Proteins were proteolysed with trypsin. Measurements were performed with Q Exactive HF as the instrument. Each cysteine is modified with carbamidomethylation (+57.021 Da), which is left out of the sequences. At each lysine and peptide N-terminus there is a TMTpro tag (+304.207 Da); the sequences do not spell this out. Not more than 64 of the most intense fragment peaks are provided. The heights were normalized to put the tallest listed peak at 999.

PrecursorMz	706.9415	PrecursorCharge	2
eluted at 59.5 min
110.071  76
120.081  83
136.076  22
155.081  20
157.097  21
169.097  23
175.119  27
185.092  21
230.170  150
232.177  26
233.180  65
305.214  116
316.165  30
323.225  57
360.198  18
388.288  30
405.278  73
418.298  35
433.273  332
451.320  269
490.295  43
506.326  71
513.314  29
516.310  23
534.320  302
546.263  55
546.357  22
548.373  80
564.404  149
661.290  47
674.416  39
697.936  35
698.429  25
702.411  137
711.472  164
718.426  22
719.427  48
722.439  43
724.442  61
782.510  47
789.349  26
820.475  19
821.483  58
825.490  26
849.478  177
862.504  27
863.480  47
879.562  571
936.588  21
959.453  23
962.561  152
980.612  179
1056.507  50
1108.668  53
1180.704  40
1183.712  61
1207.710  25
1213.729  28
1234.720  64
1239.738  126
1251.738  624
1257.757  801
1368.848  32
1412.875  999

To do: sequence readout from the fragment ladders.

Precursor m/z 706.9415, charge 2+, neutral mass 1411.868 Da.

Here is the y series, read from the C-terminus and starting from water plus a proton (19.018):
y1 451.320: +432.302 = K(+304.21)
y2 564.404: +113.084 = L/I
y3 711.472: +147.068 = F
y4 782.510: +71.038 = A
y5 879.562: +97.052 = P
y6 980.612: +101.050 = T
Interval from the last y ion to the full peptide (MH+): 432.26 = Q with the terminal +304.21

The b ions, taken from the N-terminus, build up from a proton (1.007):
b1 433.273: +432.266 = Q with the terminal +304.21
b2 534.320: +101.047 = T
b4 702.411: +168.091 = possibly A + P
b5 849.478: +147.067 = F
b6 962.561: +113.083 = L/I
The whole peptide (MH+ - H2O) lies 432.30 above the last b ion, matching K(+304.21)

Match = QTPAFLK, mass (calc.) = 1411.868 Da. The steps do not tell L from I, so the letters chosen there are not shown by the ladders.

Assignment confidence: 0.99
Peak identities: 120.081 F immonium | 305.214 intact tag | 316.165 int(PAF) | 405.278 a1 | 433.273 b1 | 451.320 y1 | 506.326 a2 | 516.310 b2-H2O | 534.320 b2 | 564.404 y2 | 674.416 a4 | 697.936 parent-H2O²⁺ | 698.429 parent-NH3²⁺ | 702.411 b4 | 711.472 y3 | 782.510 y4 | 821.483 a5 | 849.478 b5 | 879.562 y5 | 962.561 b6 | 980.612 y6 | 1412.875 parent